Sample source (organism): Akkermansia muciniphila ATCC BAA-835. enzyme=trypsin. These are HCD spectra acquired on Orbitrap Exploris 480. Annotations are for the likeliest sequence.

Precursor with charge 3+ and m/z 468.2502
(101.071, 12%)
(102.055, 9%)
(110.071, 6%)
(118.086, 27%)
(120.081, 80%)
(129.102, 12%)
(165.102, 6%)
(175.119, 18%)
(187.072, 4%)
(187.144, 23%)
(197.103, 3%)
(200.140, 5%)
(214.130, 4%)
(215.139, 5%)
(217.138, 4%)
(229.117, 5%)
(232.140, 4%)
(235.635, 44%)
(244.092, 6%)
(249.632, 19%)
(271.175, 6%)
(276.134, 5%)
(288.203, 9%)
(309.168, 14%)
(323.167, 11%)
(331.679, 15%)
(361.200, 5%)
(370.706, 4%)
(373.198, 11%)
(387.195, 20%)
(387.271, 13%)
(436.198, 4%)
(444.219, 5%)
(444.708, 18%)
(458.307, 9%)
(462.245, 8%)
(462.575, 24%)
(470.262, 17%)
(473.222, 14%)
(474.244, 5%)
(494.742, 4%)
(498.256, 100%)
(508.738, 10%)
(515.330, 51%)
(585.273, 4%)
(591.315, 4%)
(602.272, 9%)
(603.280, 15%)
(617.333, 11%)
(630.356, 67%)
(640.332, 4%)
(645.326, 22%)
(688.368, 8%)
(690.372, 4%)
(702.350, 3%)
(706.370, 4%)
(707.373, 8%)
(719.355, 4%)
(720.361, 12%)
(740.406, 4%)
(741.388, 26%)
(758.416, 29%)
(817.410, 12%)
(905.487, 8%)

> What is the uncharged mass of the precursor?
(m/z − 1.00728) × 3 = 1401.729 Da.

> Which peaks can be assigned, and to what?
y1 +R 175.119
y2 +L 288.203
y3 +V 387.271
y4 +A 458.307
y5 +G 515.330
y6 +D 630.356
y7 +Q 758.416
y8 +F 905.487
b2 +GR 214.130
b3 +F 361.200
b4 +H 498.256
b4++ 249.632
b5 +F 645.326
b5++ 323.167
b6++ +Q 387.195
b7++ +D 444.708
b8++ +G 473.222
b9++ +A 508.738
y2-NH3 271.175
y7-H2O 740.406
y7-NH3 741.388
y7-H2O++ 370.706
b2-NH3 197.103
b7-NH3++ 436.198
a4 470.262
a5 617.333
precursor-H2O+++ 462.245
precursor-NH3+++ 462.575
QD internal 244.092
FQ internal 276.134
immonium Q 101.071
immonium H 110.071
immonium F 120.081

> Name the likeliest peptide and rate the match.
GRFHFQDGAVLR (99%)

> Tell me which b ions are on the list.
b2, b3, b4, b5, b6, b7, b8 and b9.